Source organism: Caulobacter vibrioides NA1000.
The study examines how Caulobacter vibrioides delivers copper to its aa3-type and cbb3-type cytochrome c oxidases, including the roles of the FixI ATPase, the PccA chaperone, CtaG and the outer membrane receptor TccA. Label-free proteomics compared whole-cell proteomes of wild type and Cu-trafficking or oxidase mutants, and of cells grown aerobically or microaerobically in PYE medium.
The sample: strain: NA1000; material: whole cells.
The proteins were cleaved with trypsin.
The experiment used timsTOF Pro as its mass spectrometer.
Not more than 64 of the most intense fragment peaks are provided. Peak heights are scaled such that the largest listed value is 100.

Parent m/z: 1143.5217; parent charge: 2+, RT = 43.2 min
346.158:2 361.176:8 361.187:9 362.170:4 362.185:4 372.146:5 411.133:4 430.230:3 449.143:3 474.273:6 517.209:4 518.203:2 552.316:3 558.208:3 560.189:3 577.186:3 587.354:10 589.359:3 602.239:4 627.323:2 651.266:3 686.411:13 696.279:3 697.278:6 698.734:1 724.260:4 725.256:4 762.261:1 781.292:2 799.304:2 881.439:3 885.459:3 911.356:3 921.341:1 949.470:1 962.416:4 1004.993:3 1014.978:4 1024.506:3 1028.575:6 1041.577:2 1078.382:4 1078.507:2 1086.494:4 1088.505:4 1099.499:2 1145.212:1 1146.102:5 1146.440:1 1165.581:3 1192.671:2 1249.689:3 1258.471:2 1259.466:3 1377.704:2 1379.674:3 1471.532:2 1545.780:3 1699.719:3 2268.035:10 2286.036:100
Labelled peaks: 361.19: y3 | 474.27: y4 | 587.35: y5 | 686.41: y6 | 1028.58: y10 | 1377.70: y13 | 577.19: b6 | 724.26: b7 | 781.29: b8 | 1258.47: b12 | 1699.72: b17 | 1545.78: y15-NH3 | 1004.99: y19-H2O²⁺ | 1078.38: b11-NH3 | 2286.04: p | 1259.47: b12+i
Top hit: N[Deamidated]GSMEGFGQGEYGGDIVLIGER
ID confidence: 0.65
Alternative assignments: none of these (prob. 0.35)